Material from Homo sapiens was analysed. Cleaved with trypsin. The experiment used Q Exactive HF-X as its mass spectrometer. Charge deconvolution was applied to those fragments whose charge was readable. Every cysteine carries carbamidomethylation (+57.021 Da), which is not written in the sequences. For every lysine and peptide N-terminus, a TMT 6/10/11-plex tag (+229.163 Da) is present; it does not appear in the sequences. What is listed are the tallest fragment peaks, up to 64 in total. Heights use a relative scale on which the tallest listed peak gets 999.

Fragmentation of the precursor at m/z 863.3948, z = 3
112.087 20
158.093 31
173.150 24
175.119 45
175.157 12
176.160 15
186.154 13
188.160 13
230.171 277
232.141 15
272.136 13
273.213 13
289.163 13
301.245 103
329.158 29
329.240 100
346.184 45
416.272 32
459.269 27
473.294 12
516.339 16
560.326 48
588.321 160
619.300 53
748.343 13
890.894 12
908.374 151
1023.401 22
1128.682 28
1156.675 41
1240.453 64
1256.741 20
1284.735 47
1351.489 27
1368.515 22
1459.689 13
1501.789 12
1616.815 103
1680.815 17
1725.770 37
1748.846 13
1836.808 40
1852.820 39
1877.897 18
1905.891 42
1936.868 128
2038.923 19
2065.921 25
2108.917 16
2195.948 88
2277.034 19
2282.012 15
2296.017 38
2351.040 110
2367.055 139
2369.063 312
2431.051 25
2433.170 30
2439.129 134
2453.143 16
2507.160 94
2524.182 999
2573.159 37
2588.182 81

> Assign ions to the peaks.
y1 +R 175.12
y2 +G 232.14
y3 +G 289.16
y4 +G 346.18
y5 +L 459.27
y6 +C 619.30
y7 +E 748.34
y8 +C 908.37
y9 +D 1023.40
y11 +GC 1240.45
y12 +Q 1368.52
y13 +K 1725.77
b1 +V 329.24
b2 +S 416.27
b3 +G 473.29
b4 +D 588.32
b11 1680.82
y1-NH3 158.09
y3-NH3 272.14
y4-NH3 329.16
y12-NH3 1351.49
y14-NH3 1836.81
y15-CH4SO 1936.87
y17-CH4SO 2108.92
y18-CH4SO 2195.95
b7-CH4SO 1156.68
b8-CH4SO 1284.74
b10-CH4SO 1501.79
b11-CH4SO 1616.82
b13-CH4SO 1905.89
b14-CH4SO 2065.92
b16-H2O 2282.01
a1 301.25
a4 560.33
parent 2588.18
imm. R-NH3 112.09
cleaved tag 230.17

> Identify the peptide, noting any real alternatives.
VSGDM(+15.99)QKQGCDCECLGGGR [99%]

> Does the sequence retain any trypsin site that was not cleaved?
1 in total, after K7.

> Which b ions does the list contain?
b1, b2, b3, b4 and b11.

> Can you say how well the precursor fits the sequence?
The calculated m/z is 863.3957, so the error is -1.1 ppm.